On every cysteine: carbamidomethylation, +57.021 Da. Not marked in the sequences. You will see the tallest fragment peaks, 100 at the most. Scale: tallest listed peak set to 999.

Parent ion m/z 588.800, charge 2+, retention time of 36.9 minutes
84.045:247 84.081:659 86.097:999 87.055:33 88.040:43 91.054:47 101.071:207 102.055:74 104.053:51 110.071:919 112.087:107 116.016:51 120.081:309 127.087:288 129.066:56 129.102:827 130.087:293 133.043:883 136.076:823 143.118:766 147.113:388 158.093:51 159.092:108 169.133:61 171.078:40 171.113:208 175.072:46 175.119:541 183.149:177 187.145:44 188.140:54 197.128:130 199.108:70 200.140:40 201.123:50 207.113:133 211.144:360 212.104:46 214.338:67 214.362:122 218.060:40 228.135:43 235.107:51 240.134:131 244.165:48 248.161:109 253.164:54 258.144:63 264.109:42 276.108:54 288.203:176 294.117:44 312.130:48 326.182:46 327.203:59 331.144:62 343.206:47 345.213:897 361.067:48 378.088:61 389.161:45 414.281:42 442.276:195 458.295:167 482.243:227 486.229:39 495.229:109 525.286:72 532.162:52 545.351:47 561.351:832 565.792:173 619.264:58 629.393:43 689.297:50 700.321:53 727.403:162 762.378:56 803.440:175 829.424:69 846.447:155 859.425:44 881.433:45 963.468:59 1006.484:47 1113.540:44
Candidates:
* GLCGCK[Carbamyl]LPTK, 90%
Modifications: carbamylation on K6 | Elemental formula: C48H85N15O15S2 | Bond coverage: 7 of 9 | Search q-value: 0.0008 | Protein: CUB domain-containing protein (DPMN_170923, A0A9D4E0A6) | Location: 112-121 | Protein's organism: Dreissena polymorpha | Observed mass: 1175.585 Da
Annotated peaks: 86.10 -> immonium L/I; 345.21 -> y3; 133.04 -> immonium C(cam); 129.10 -> y1-H2O; 143.12 -> a2; 84.08 -> immonium K-NH3; 147.11 -> y1; 130.09 -> y1-NH3; 171.11 -> b2; 458.30 -> y4; 846.45 -> y7; 248.16 -> y2; 495.23 -> y8-NH3^2+; 829.42 -> y7-NH3; 331.14 -> b3; 378.09 -> int(CGC); 327.20 -> y3-H2O; 1006.48 -> y8; 389.16 -> int(GCK[Carbamyl]); 629.39 -> y5

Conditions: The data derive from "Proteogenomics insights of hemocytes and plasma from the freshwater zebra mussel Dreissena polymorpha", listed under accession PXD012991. Taxon: Dreissena polymorpha. The digesting enzyme was trypsin. MS instrument: Q Exactive.